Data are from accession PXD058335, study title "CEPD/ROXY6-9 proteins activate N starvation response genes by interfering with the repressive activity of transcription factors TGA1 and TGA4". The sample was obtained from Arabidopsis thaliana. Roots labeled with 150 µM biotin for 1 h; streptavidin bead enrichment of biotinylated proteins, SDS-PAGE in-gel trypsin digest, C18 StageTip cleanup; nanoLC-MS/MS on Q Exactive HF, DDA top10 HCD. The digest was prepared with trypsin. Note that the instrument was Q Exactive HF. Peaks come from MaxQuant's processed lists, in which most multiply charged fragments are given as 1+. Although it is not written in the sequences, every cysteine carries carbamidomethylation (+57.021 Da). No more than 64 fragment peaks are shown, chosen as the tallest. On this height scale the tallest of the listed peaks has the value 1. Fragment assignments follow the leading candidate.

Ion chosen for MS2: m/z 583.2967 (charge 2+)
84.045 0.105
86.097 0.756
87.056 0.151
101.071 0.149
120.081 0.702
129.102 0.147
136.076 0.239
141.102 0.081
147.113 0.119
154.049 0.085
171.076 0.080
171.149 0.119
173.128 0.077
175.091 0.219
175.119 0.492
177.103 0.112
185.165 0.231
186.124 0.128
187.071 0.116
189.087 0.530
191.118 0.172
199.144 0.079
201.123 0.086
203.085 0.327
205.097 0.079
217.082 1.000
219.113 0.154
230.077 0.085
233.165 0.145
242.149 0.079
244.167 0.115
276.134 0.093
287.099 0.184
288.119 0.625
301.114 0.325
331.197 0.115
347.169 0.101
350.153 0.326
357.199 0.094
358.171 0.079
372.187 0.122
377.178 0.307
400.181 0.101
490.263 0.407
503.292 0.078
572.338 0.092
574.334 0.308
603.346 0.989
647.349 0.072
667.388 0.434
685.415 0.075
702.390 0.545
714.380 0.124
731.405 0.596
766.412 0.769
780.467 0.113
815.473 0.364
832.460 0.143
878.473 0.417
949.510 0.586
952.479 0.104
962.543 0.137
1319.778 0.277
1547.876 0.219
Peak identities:
| m/z | ion |
|---|---|
| 217.08 | b2 |
| 603.35 | y5 |
| 86.10 | imm. L/I |
| 120.08 | imm. F |
| 288.12 | b3 |
| 731.41 | y6 |
| 949.51 | y8 |
| 189.09 | a2 |
| 175.12 | y1 |
| 878.47 | y7 |
| 490.26 | y4 |
| 377.18 | y3 |
| 191.12 | internal AF-CO |
| 219.11 | internal AF |
| 101.07 | imm. Q |
| 714.38 | y6-NH3 |
| 84.05 | imm. E-H2O |
| 347.17 | internal AFQ |
| 357.20 | y6-H2O(2+) |
| 276.13 | internal FQ |
| 201.12 | internal LS |
| 242.15 | internal QL |
| 173.13 | internal LS-CO |
Rank 1: SEAFQLLSDR (very high)
Mods: none; Monoisotopic mass: 1164.5775 Da; Error: +1.2 ppm; From protein: Uncharacterized protein (At5g48335, A0A654G9M9); Protein positions: 72-81; Protein's organism: Arabidopsis thaliana